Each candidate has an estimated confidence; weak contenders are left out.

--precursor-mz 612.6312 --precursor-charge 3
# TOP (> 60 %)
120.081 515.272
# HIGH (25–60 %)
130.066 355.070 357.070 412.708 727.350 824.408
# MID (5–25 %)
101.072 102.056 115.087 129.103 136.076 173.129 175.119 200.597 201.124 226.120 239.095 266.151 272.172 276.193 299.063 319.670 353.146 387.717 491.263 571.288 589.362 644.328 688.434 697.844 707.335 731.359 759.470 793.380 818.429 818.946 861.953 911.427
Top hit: ESPGAPPAFASPPDPWGR
Confidence in the match: fairly high
Modified residues: none; Mass error: +4.3 ppm; Backbone bonds with an ion: 7 of 17; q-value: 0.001; From protein: Probable fibrosin-1 (FBRS, Q9HAH7); Location: 209-226; Neutral mass: 1834.872 Da; Stretches of unproven order: E1-A5, P6-A8, F9-A10, P13-D14, P15-G17
Assignments: 175.119 (y(1) +R), 515.272 (y(4) +PWG), 727.350 (y(6) +PD), 824.408 (y(7) +P), 412.708 (y(7)^2), 911.427 (y(8) +S), 697.844 (y(13)^2), 707.335 (b(8)), 353.146 (b(4)-H2O), 102.056 (a(1)), 226.120 (internal-PGA), 266.151 (internal-APP), 491.263 (internal-PGAPPA), 571.288 (internal-PPAFAS), 120.081 (immonium F)

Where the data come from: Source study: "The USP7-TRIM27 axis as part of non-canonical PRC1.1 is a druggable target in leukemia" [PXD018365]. This one is from Homo sapiens. Sample conditions: strain: K562; genotype: expressing GFP-RING1B; treatment: vehicle (DMSO); extract: GFP-Trap pull-down. The peptides come from proteins digested with trypsin. Spectra from Q Exactive, fragmentation method HCD.